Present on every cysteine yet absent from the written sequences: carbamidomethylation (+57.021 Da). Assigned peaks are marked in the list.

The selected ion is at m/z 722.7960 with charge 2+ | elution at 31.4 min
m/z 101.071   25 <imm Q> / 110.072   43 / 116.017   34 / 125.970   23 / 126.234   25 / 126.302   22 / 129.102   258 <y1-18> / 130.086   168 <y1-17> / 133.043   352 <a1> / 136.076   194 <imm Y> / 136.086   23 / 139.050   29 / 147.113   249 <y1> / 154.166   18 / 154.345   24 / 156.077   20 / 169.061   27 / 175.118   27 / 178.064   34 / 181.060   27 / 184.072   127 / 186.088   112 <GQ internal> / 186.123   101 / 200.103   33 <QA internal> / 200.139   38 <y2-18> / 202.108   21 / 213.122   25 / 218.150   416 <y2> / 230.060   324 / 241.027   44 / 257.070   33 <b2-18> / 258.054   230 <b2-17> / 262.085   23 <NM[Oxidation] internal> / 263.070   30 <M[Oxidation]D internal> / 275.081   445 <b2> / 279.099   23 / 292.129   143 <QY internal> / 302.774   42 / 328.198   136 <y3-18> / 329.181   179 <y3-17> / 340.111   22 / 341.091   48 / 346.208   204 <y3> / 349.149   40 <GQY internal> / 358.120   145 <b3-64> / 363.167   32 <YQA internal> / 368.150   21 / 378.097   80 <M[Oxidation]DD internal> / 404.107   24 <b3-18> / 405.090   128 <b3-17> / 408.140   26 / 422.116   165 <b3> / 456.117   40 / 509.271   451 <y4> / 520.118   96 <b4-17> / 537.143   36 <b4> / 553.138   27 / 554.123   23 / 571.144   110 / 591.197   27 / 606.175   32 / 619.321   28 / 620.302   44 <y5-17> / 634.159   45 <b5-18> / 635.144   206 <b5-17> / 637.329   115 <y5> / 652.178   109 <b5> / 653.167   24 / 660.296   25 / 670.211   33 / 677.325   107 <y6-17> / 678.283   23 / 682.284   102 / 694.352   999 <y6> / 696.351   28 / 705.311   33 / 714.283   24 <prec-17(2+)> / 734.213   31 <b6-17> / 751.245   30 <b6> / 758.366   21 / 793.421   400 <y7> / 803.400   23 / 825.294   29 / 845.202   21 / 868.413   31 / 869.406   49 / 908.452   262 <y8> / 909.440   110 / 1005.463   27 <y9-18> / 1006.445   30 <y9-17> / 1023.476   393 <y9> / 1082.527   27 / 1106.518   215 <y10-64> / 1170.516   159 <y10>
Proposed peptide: CNM[Oxidation]DDVGQYQAK
Estimated confidence: 99%
Other possibilities: nothing close
PTMs: oxidation on M3
Chemical formula: C57H89N17O23S2
Calculated monoisotopic mass: 1443.5759 Da
Error: +1.1 ppm
Explained intensity: 79%
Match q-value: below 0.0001
From protein: Bent, isoform F (bt, D1YSG0)
Protein positions: 8901-8912
Taxon: Drosophila melanogaster
Observed mass: 1443.577 Da
Order not shown by the fragments: C1-N2

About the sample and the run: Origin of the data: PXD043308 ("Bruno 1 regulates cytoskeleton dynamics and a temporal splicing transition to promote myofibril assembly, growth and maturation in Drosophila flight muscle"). The sample was taken from Drosophila melanogaster. Recorded for this sample: material: flight muscle. Proteolysis: trypsin. Instrument = Q Exactive HF; fragmentation = HCD.